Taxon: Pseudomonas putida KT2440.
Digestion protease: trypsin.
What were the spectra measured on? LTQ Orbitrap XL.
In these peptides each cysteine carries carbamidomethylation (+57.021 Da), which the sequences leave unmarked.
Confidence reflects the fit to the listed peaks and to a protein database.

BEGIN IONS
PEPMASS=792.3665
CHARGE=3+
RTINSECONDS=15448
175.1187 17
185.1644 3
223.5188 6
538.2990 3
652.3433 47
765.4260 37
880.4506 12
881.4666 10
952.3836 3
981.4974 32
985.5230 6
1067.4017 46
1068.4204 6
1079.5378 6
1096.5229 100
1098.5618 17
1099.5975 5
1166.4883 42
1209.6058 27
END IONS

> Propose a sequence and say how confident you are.
MKDDEWFDVIDTN(+0.98)LNSLYR (prob. 99%)

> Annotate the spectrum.
1096.5229 -> y9, 652.3433 -> y5, 1067.4017 -> b8, 1166.4883 -> b9, 765.4260 -> y6, 981.4974 -> y8, 1209.6058 -> y10, 175.1187 -> y1, 880.4506 -> y7, 538.2990 -> y4, 952.3836 -> b7

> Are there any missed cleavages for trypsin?
1, located after K2.